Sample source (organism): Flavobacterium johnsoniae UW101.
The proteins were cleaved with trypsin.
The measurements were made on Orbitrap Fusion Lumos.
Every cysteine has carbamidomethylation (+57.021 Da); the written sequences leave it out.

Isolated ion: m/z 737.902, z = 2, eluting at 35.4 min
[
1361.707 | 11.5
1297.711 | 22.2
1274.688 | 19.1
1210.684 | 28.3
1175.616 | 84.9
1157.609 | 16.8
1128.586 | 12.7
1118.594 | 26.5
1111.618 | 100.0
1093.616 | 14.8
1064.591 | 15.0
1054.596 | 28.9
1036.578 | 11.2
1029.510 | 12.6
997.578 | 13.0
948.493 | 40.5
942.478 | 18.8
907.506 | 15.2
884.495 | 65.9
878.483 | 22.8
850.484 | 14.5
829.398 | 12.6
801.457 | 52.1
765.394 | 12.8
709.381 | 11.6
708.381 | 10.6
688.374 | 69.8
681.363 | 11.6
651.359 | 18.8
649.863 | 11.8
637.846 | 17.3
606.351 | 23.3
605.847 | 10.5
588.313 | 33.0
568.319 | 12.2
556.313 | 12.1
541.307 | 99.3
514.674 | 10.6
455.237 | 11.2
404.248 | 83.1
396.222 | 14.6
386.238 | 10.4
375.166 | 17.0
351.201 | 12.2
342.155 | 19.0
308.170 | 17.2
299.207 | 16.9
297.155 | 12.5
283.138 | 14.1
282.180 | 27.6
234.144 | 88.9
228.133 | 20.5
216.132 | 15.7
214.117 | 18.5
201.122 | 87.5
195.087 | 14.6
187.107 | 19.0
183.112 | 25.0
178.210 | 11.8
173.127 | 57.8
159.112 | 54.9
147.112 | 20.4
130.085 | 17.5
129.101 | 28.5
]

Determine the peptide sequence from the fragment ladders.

The precursor has m/z 737.902 and charge 2+, which gives a neutral mass of 1473.789 Da.

y series | from C-terminus | start H2O + H+ (19.018):
y1 147.112: +128.094 = K
y2 234.144: +87.032 = S
y4 404.248: +170.104 = a gap that could be A + V, or G + L/I
y5 541.307: +137.059 = H
y6 688.374: +147.067 = F
y7 801.457: +113.083 = L/I
y8 948.493: +147.036 = M(+15.99)
y10 1118.594: +170.101 = a gap that could be A + V, or G + L/I
y11 1175.616: +57.022 = G
y12 1274.688: +99.072 = V
y13 1361.707: +87.019 = S
Spacing between the final y ion and MH+: 113.09 = L/I

The b ladder begins at 1.007 (a proton) and is read from the N-terminus:
b2 201.122: +200.115 = a gap that could be L/I + S, or T + V
b 1128.586: +927.464 = a stretch that the mass alone does not identify
The last b ion falls 328.20 short of MH+ minus water, which corresponds to a stretch that the mass alone does not identify

From b 1128.586, y 404.248 and the neutral mass: 57.03 = G
From b 1128.586, y 234.144 and the neutral mass: 113.07 = L/I

Partial sequence: LSVG<170.101>M(ox)LFHGLSK. Leu and Ile weigh the same, so both are written L.

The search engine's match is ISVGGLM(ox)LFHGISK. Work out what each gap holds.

GL accounts for the 170.101 gap (calc. 170.106).
Its calculated mass is 1473.801 Da, and the precursor gives 1473.789.

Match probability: 0.99
Labelled peaks: 1111.618 = y11-CH4SO, 541.307 = y5, 234.144 = y2, 201.122 = b2, 1175.616 = y11, 404.248 = y4, 688.374 = y6, 884.495 = y8-CH4SO, 173.127 = a2, 159.112 = SV-CO internal, 801.457 = y7, 948.493 = y8, 588.313 = y11²⁺, 1054.596 = y10-CH4SO, 129.101 = y1-H2O, 1210.684 = y12-CH4SO, 282.180 = b3-H2O, 1118.594 = y10, 183.112 = b2-H2O, 1297.711 = y13-CH4SO, 228.133 = GGL internal, 147.112 = y1, 1274.688 = y12, 187.107 = SV internal, 342.155 = FHG internal, 214.117 = VGG internal, 130.085 = y1-NH3, 637.846 = y12²⁺, 308.170 = HGI internal, 375.166 = GGLM(ox) internal, 1157.609 = y11-H2O, 216.132 = y2-H2O, 195.087 = HG internal, 396.222 = b5-H2O, 997.578 = y9-CH4SO, 1128.586 = b11, 556.313 = y11-CH4SO²⁺, 681.363 = y13²⁺, 1361.707 = y13, 455.237 = LFHG internal, 605.847 = y12-CH4SO²⁺, 386.238 = y4-H2O